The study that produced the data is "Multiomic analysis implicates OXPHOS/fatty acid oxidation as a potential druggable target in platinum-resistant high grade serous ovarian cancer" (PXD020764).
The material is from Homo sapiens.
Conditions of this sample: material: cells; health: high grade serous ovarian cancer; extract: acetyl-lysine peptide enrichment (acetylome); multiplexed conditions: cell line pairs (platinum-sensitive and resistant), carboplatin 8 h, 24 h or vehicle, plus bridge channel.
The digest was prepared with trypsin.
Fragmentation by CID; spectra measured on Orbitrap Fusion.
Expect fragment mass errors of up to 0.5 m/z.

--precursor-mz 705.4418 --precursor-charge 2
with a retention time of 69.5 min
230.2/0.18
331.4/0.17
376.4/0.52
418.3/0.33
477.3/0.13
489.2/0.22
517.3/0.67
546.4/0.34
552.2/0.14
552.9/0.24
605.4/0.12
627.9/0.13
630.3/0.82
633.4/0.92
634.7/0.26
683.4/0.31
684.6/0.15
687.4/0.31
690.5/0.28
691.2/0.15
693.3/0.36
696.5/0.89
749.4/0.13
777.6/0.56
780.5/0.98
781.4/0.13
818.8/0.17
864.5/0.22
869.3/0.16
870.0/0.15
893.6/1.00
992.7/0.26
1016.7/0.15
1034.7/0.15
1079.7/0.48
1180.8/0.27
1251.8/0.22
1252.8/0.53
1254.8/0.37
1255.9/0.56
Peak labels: 331.4 = b1, 376.4 = y1, 418.3 = b2, 489.2 = a3, 517.3 = b3, 546.4 = y2, 630.3 = b4, 633.4 = y3, 696.5 = precursor-H2O²⁺, 749.4 = a5, 777.6 = b5, 780.5 = y4, 781.4 = y4 iso1, 864.5 = b6, 893.6 = y5, 992.7 = y6, 1016.7 = b7-H2O, 1034.7 = b7, 1079.7 = y7
Best match: (tmt)-TSVLFSK(ac)K(tmt) (0.99)
Modifications: a TMT 6/10/11-plex tag on the N-terminus, acetylation on K7 and a TMT 6/10/11-plex tag on K8; Mass error: -0.4 ppm; Backbone bonds with an ion: 7 of 7; From protein: Peregrin (BRPF1, P55201); Organism: Homo sapiens; Measured neutral mass: 1408.869 Da; Order taken from the database: none